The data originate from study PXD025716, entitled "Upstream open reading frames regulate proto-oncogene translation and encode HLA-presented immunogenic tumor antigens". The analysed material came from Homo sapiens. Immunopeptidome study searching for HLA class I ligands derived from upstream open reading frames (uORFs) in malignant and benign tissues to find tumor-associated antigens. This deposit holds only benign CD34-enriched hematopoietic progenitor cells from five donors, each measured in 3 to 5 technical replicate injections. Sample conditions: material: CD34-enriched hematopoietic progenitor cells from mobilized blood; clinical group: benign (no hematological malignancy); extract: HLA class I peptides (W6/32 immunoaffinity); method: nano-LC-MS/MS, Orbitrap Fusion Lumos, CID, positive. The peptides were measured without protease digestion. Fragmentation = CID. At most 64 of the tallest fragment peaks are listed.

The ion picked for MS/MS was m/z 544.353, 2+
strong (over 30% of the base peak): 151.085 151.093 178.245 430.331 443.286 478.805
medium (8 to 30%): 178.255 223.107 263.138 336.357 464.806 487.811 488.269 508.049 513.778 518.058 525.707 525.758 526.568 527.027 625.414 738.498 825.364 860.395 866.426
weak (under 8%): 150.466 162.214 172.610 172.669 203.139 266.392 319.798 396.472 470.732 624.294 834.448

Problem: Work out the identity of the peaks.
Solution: 203.139 -> y2, 443.286 -> b7 2+, 478.805 -> b8 2+, 625.414 -> b5, 738.498 -> b6

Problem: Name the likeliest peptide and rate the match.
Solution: VLRQKLFAL
Conf.: very strong

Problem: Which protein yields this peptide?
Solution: WD repeat-containing protein 91 (WDR91, A4D1P6), residues 194 to 202.

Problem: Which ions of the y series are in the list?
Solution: y2.

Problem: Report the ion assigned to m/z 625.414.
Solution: m/z 625.414 is due to b5, that is, the first 5 residues (VLRQK), charge 1+.

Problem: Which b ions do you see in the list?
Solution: b5, b6, b7 and b8.